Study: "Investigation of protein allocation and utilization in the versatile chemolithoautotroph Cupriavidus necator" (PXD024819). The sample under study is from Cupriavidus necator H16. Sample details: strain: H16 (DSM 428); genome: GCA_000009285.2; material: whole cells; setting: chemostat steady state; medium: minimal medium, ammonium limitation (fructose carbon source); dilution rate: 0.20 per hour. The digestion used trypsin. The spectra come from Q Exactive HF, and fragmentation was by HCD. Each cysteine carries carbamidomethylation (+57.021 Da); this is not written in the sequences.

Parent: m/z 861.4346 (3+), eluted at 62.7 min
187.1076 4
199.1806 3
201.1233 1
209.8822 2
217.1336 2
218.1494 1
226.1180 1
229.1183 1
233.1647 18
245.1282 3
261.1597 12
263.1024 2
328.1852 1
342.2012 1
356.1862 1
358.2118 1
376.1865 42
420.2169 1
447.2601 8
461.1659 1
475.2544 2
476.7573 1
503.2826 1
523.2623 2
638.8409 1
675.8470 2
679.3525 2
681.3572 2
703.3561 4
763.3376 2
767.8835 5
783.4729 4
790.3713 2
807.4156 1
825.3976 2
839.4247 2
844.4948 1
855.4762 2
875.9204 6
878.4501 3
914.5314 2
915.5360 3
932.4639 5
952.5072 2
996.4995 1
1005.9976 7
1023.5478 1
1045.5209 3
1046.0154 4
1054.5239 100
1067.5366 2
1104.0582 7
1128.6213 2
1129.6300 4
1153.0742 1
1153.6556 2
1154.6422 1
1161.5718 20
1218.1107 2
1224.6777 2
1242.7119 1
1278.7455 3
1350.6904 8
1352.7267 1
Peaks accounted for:
1054.5239 y19++
376.1865 b3
1161.5718 y21++
233.1647 a2
261.1597 b2
447.2601 a4
1005.9976 y18++
1104.0582 y20++
875.9204 y16++
932.4639 y17++
767.8835 y14++
1046.0154 y19-NH3++
703.3561 y13++
245.1282 PF internal
878.4501 y9
1045.5209 y19-H2O++
475.2544 b4
825.3976 y15++
679.3525 y7
523.2623 y5
1218.1107 y22++
217.1336 PF-CO internal
201.1233 LD-CO internal
638.8409 y12++
229.1183 LD internal
358.2118 PFL internal
807.4156 y8
328.1852 LDV internal
Candidate peptides:
1. FLDVPFLTDEEREIAQGVGGYAR: 0.70
2. FLDVPFITDEEREIAQGVGGYAR: 0.30
The I/L forms fit the peaks equally well.
Observed mass: 2581.282 Da